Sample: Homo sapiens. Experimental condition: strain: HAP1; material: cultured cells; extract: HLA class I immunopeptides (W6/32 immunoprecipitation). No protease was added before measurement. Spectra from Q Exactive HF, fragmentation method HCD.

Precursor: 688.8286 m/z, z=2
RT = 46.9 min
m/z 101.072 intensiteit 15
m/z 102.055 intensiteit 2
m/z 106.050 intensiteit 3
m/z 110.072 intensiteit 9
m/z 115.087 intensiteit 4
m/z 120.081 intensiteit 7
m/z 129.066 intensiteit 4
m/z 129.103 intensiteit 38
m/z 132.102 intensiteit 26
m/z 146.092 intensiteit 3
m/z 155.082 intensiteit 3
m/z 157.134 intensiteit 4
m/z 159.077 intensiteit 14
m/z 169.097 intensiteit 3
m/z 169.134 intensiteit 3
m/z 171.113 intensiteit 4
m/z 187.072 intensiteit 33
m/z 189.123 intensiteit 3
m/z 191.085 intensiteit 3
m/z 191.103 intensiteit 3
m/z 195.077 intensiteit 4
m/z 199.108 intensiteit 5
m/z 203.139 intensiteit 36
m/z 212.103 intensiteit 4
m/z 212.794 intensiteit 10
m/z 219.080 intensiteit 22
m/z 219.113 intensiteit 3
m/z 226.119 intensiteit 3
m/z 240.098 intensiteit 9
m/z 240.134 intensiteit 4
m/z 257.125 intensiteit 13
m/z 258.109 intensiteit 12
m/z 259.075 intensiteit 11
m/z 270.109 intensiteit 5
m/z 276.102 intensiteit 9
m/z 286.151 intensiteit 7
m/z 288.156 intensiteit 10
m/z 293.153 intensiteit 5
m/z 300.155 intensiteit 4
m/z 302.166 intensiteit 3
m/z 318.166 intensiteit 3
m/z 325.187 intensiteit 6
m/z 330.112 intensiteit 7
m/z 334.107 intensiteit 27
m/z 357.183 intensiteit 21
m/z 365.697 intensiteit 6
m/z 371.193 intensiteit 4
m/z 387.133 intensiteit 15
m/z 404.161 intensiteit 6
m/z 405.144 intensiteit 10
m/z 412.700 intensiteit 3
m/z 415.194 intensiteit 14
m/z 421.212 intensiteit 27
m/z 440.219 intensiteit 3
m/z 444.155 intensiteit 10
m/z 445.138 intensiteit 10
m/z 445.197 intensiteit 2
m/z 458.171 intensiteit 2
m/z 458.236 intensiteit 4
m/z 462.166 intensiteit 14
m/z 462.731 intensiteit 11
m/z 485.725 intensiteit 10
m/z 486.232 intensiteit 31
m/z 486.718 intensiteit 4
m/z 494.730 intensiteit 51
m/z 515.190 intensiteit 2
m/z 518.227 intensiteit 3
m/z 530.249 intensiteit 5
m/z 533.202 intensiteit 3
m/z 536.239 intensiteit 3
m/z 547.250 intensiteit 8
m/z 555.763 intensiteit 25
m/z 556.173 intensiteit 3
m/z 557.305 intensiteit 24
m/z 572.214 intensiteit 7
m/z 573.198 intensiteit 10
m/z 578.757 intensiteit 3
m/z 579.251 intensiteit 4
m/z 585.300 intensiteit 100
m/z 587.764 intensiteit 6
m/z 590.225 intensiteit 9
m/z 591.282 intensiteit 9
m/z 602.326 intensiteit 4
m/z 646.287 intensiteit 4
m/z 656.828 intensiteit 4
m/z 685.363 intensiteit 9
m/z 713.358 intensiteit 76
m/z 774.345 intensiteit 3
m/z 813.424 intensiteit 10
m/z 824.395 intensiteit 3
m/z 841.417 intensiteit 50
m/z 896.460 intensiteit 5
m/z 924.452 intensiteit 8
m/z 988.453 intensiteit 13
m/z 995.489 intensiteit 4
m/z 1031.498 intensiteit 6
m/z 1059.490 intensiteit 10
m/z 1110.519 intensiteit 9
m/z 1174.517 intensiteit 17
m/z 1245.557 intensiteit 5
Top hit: REEAVQQM[+15.9949]ADAL
Confidence: confident
Mods: oxidation on M8; Precursor mass error: +1.8 ppm; Cleavages seen: 10 of 11; Precursor neutral mass: 1375.643 Da
Peak labels: 585.300 (b5) | 713.358 (b6) | 494.730 (b8^2+) | 841.417 (b7) | 203.139 (y2) | 187.072 (internal AD) | 486.232 (b4) | 334.107 (internal M[+15.9949]AD) | 421.212 (b7^2+) | 132.102 (y1) | 557.305 (a5) | 219.080 (internal M[+15.9949]A) | 357.183 (b6^2+) | 1174.517 (b10) | 101.072 (imm(Q)) | 415.194 (b3) | 462.166 (internal QM[+15.9949]AD) | 159.077 (internal AD-28) | 257.125 (internal QQ) | 988.453 (b8) | 258.109 (internal ADA) | 1059.490 (b9) | 485.725 (b8-18^2+) | 405.144 (internal M[+15.9949]ADA) | 813.424 (a7) | 1110.519 (b10-64) | 276.102 (internal QM[+15.9949]) | 685.363 (a6) | 924.452 (b8-64) | 286.151 (b2) | 1031.498 (a9) | 587.764 (b10^2+) | 404.161 (internal QQM[+15.9949]) | 1245.557 (b11) | 530.249 (b9^2+) | 300.155 (y3-18) | 171.113 (internal AV) | 458.236 (a4) | 656.828 (p-64^2+) | 995.489 (b9-64) | 579.251 (b10-17^2+) | 371.193 (y4-18) | 646.287 (y6-18) | 536.239 (y5) | 191.085 (internal M[+15.9949]A-28) | 774.345 (y7-18) | 318.166 (y3) | 412.700 (b7-17^2+) | 518.227 (y5-18) | 578.757 (b10-18^2+) | 824.395 (b7-17) | 102.055 (imm(E))